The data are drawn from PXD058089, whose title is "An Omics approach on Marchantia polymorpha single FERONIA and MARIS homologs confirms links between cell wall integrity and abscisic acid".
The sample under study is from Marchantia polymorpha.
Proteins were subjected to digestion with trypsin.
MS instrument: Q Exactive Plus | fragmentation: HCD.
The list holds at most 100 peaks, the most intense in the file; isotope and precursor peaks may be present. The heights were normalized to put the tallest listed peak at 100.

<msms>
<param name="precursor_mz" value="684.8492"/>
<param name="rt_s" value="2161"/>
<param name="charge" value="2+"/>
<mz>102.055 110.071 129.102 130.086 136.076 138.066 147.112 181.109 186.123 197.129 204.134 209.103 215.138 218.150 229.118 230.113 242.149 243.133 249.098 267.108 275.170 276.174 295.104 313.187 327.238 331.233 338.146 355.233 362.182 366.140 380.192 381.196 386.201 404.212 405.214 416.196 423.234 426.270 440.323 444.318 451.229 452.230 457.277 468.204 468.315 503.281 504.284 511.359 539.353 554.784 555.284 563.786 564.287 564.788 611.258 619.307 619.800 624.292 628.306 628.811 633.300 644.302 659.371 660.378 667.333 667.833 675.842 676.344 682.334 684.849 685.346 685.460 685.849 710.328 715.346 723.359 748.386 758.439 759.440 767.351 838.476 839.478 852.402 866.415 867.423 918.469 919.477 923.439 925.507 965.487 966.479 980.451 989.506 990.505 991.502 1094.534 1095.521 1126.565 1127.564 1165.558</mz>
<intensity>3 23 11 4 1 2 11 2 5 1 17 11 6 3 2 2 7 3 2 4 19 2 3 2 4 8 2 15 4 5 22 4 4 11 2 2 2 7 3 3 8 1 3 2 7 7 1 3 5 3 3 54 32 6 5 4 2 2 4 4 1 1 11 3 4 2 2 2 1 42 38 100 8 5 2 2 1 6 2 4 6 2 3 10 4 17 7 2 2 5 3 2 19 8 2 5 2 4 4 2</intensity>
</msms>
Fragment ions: 147.11 y1+ +K, 204.13 y2+ +G, 275.17 y3+ +A, 404.21 y4+ +E, 503.28 y5+ +V, 659.37 y7+ +GV, 758.44 y8+ +V, 918.47 y9+ +C[+57.0215], 989.51 y10+ +A, 1126.57 y11+ +H, 563.79 y11++, 628.31 y12++ +E, 243.13 b2+ +LE, 380.19 b3+ +H, 451.23 b4+ +A, 611.26 b5+ +C[+57.0215], 710.33 b6+ +V, 767.35 b7+ +G, 866.42 b8+ +V, 965.49 b9+ +V, 1094.53 b10+ +E, 1165.56 b11+ +A, 129.10 y1-H2O+, 130.09 y1-NH3+, 186.12 y2-H2O+, 386.20 y4-H2O+, 554.78 y11-H2O++, 619.31 y12-H2O++, 362.18 b3-H2O+, 215.14 a2+, 423.23 a4+, 682.33 a6+, 675.84 prec-H2O++, 684.85 prec++, 181.11 int. HA-CO, 209.10 int. HA, 229.12 int. VE, 249.10 int. EH-H2O, 267.11 int. EH, 338.15 int. EHA, 355.23 int. VGVV, 416.20 int. C[+57.0215]VGV, 468.20 int. HAC[+57.0215]V, 102.06 immonium E, 110.07 immonium H, 276.17 y3+ isotope, 381.20 b3+ isotope, 405.21 y4+ isotope, 452.23 b4+ isotope, 504.28 y5+ isotope, 555.28 y11-H2O++ isotope, 564.29 y11++ isotope, 564.79 y11++ 2nd isotope, 628.81 y12++ isotope, 660.38 y7+ isotope, 676.34 prec-H2O++ isotope, 685.35 prec++ isotope, 685.85 prec++ 2nd isotope, 759.44 y8+ isotope, 867.42 b8+ isotope, 919.48 y9+ isotope, 990.51 y10+ isotope, 991.50 y10+ 2nd isotope, 1127.56 y11+ isotope
Candidates:
* LEHAC[+57.0215]VGVVEAGK: almost certain
Modified residues: carbamidomethylation on C5
Precursor error: -2.1 ppm